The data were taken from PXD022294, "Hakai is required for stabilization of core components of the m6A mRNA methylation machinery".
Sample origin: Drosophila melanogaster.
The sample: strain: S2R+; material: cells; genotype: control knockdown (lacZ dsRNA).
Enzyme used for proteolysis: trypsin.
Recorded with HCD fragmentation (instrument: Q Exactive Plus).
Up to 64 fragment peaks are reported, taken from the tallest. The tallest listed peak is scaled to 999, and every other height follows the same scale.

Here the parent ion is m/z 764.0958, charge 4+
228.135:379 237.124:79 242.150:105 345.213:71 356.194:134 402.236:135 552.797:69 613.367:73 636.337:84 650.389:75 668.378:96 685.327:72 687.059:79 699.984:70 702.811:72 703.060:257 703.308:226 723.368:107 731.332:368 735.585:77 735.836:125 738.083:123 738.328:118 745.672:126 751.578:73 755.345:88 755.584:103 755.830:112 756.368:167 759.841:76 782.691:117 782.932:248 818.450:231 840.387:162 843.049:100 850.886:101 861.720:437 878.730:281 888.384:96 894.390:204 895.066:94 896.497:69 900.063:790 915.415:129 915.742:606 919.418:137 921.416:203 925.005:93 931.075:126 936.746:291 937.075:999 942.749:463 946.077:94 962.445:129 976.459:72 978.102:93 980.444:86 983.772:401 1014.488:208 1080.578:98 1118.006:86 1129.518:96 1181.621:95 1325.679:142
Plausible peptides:
1) NLQDGYQHM[Oxidation]LHYRHDDGSFSSFGPTK [99%]
Elemental formula: C133H189N39O43S
Monoisotopic mass: 3052.3522 Da
Precursor mass error: +0.6 ppm
Explained intensity: 33%
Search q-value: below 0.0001
Neutral mass: 3052.354 Da
Residues the ladder does not order: G5-Q7, M9-L10, Y12-D15, G17-F19, S21-F22, P24-K26
Fragment assignments:
m/z 345.213: y(3)
m/z 402.236: y(4)
m/z 636.337: y(6)
m/z 723.368: y(7)
m/z 1014.488: y(10)
m/z 1129.518: y(11)
m/z 850.886: y(15)++
m/z 919.418: y(16)++
m/z 699.984: y(18)+++
m/z 1118.006: y(19)++
m/z 745.672: y(19)+++
m/z 861.720: y(22)+++
m/z 900.063: y(23)+++
m/z 942.749: y(24)+++
m/z 980.444: y(25)+++
m/z 735.585: y(25)++++
m/z 228.135: b(2)
m/z 356.194: b(3)
m/z 759.841: parent-NH3++++
m/z 735.836: y(25)++++ iso1